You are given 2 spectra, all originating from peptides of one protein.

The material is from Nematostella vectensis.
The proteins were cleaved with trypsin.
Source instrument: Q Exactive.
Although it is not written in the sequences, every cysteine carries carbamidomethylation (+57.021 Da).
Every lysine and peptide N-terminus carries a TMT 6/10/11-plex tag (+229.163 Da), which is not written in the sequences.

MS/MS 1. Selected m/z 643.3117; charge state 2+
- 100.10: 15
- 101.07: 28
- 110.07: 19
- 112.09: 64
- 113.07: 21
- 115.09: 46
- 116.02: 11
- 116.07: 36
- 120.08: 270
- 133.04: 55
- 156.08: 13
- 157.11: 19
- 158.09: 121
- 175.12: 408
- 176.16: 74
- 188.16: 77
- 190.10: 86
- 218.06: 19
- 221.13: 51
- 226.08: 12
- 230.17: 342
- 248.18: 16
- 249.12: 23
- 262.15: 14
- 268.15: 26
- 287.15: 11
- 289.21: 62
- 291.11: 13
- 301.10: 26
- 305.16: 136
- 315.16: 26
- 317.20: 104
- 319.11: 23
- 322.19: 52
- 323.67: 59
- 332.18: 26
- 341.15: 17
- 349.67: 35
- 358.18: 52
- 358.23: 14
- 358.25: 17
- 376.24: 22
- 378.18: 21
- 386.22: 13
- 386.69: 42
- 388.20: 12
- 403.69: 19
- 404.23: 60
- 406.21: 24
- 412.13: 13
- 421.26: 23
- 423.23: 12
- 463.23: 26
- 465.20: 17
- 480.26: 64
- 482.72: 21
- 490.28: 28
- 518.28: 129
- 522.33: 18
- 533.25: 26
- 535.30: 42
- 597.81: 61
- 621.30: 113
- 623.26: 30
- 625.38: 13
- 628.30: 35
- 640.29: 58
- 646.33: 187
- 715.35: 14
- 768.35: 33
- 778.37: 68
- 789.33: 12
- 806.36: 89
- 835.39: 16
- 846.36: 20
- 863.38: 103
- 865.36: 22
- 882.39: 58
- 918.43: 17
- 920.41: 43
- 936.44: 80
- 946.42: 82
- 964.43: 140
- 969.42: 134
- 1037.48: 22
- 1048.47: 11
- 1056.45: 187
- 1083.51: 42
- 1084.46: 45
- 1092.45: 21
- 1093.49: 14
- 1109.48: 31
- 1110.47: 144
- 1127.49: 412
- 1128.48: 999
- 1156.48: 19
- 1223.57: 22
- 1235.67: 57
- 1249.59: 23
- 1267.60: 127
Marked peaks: 175.12 y1, 322.19 y2, 423.23 y3, 480.26 y4, 640.29 y5, 768.35 y6, 882.39 y7, 969.42 y8, 317.20 b1, 404.23 b2, 518.28 b3, 646.33 b4, 806.36 b5, 863.38 b6, 964.43 b7, 157.11 y1-H2O, 158.09 y1-NH3, 305.16 y2-NH3, 406.21 y3-NH3, 463.23 y4-NH3, 623.26 y5-NH3, 865.36 y7-NH3, 386.22 b2-H2O, 789.33 b5-NH3, 846.36 b6-NH3, 946.42 b7-H2O, 1093.49 b8-H2O, 289.21 a1, 376.24 a2, 490.28 a3, 778.37 a5, 835.39 a6, 936.44 a7, 301.10 int. CGT-H2O, 319.11 int. CGT, 101.07 imm. Q, 112.09 imm. R-NH3, 120.08 imm. F, 133.04 imm. C(cam), 230.17 intact tag
Sequences that fit:
- SSNQCGTFR (confidence 0.99)

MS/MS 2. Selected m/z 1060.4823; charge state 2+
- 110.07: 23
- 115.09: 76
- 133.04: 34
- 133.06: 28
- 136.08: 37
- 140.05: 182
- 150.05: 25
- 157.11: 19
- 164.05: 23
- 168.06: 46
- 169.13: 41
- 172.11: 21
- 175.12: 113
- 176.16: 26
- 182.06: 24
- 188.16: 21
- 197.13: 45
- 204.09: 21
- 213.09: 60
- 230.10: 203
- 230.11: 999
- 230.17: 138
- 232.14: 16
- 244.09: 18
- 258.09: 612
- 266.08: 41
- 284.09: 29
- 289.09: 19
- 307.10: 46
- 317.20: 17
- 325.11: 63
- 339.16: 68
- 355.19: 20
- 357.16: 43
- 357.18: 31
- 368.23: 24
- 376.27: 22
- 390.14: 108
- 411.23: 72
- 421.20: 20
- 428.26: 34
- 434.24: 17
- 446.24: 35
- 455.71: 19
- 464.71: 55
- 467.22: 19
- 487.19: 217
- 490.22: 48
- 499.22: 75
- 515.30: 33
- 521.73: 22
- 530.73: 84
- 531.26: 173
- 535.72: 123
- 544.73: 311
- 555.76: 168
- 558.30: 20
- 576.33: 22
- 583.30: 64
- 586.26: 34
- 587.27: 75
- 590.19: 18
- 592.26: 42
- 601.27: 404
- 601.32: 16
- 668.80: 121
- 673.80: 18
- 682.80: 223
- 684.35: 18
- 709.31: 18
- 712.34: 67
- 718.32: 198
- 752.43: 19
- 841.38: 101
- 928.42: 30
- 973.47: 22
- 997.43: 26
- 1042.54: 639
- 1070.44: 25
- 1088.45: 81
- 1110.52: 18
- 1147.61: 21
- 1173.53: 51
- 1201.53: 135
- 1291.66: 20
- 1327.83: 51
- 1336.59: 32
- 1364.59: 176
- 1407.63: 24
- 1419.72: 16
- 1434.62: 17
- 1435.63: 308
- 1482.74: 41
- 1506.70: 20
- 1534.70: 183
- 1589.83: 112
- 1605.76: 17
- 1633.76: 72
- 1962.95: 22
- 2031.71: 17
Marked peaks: 133.06 y1, 230.11 y2, 390.14 y3, 487.19 y4, 586.26 y5, 317.20 b1, 446.24 b2, 583.30 b3, 712.34 b4, 841.38 b5, 928.42 b6, 1088.45 b7, 1201.53 b8, 601.27 b8++, 1364.59 b9, 682.80 b9++, 1435.63 b10, 718.32 b10++, 1534.70 b11, 1633.76 b12, 213.09 y2-NH3, 1070.44 b7-H2O, 592.26 b8-H2O++, 673.80 b9-H2O++, 709.31 b10-H2O++, 684.35 a4, 1173.53 a8, 1336.59 a9, 1407.63 a10, 1506.70 a11, 1605.76 a12, 169.13 int. VP-CO, 197.13 int. VP, 230.10 int. PC-CO, 258.09 int. PC, 357.16 int. VPC, 110.07 imm. H, 133.04 imm. C(cam), 136.08 imm. Y, 230.17 intact tag
Sequences that fit:
- SEHEESCLYAVVPCPN (confidence 0.99)

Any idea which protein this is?
Uncharacterized protein (NEMVEDRAFT_v1g245210, A7SGX8).

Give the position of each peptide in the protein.
SEHEESCLYAVVPCPN (106-121), SSNQCGTFR (122-130).

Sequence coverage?
25 of 623 residues (4%).